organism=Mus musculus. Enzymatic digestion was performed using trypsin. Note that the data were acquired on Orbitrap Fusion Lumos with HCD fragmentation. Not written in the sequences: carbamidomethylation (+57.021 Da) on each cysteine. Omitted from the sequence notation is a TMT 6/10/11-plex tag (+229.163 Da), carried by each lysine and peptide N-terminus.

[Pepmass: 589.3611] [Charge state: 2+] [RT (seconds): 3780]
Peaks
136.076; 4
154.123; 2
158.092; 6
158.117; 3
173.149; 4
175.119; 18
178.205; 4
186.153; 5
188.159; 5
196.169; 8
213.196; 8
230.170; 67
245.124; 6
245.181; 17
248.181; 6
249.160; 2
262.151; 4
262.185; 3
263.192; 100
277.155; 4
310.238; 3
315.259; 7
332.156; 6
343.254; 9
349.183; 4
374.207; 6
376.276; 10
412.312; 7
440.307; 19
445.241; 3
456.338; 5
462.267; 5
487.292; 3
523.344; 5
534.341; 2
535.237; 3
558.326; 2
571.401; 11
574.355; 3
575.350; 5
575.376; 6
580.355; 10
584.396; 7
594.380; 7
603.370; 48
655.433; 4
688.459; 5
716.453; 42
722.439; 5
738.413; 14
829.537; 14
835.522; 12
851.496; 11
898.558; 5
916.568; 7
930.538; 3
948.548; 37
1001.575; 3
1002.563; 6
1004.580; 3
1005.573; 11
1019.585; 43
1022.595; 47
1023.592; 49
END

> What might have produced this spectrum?
PLYILSSR (almost certain, 99%)

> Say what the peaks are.
175.119 (y1); 262.151 (y2); 349.183 (y3); 462.267 (y4); 575.350 (y5); 738.413 (y6); 851.496 (y7); 440.307 (b2); 603.370 (b3); 716.453 (b4); 829.537 (b5); 916.568 (b6); 158.092 (y1-NH3); 245.124 (y2-NH3); 332.156 (y3-NH3); 445.241 (y4-NH3); 558.326 (y5-NH3); 898.558 (b6-H2O); 412.312 (a2); 575.376 (a3); 688.459 (a4); 580.355 (p-H2O++); 136.076 (imm(Y)); 230.170 (intact tag)